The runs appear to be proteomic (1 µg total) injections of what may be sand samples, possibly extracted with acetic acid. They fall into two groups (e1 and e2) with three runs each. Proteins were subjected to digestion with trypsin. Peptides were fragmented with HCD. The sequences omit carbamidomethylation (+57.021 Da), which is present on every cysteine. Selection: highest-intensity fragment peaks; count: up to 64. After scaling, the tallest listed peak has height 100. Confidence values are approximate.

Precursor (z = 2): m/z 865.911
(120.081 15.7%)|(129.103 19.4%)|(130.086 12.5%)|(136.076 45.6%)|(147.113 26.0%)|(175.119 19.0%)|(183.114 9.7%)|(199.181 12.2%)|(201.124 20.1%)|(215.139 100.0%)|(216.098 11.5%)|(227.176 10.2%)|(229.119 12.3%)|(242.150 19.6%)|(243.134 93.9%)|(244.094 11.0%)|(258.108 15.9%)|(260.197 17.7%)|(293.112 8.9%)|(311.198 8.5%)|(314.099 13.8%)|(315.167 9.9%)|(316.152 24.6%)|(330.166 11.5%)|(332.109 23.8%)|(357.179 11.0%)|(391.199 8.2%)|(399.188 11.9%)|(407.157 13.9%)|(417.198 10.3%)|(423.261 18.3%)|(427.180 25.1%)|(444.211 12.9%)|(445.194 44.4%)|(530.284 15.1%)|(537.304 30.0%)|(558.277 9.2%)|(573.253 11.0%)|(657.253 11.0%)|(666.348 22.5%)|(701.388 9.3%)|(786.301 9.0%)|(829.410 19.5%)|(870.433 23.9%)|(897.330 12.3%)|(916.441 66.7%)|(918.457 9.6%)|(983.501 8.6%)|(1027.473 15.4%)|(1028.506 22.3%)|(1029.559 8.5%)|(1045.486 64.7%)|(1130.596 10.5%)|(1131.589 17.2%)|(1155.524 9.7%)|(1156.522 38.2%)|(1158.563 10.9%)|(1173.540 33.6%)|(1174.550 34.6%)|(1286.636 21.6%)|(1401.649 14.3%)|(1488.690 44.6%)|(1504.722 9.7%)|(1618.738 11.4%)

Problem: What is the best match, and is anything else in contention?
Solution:
#1 LESDLQESYENYLK (confidence 99%)

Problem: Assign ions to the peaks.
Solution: 129.103 -> y1-18 | 130.086 -> y1-17 | 136.076 -> Imm-Y | 147.113 -> y1 | 201.124 -> internal DL-28 | 215.139 -> a2 | 216.098 -> internal EN-28 | 229.119 -> internal DL | 242.150 -> internal LQ | 243.134 -> b2 | 244.094 -> internal EN | 258.108 -> internal QE | 260.197 -> y2 | 293.112 -> internal YE | 314.099 -> internal ESD-18 | 316.152 -> internal SDL | 330.166 -> b3 | 332.109 -> internal ESD | 357.179 -> internal DLQ | 391.199 -> internal NYL | 407.157 -> internal YEN | 417.198 -> a4 | 423.261 -> y3 | 427.180 -> b4-18 | 444.211 -> internal SDLQ | 445.194 -> b4 | 530.284 -> a5 | 537.304 -> y4 | 558.277 -> b5 | 666.348 -> y5 | 829.410 -> y6 | 916.441 -> y7 | 1027.473 -> y8-18 | 1045.486 -> y8 | 1155.524 -> y9-18 | 1156.522 -> y9-17 | 1173.540 -> y9 | 1174.550 -> y9 13C | 1286.636 -> y10 | 1401.649 -> y11 | 1488.690 -> y12

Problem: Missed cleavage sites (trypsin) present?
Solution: No, none.

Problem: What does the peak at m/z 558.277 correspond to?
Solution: The signal at m/z 558.277 corresponds to b5, namely the first 5 residues (LESDL), charge 1+.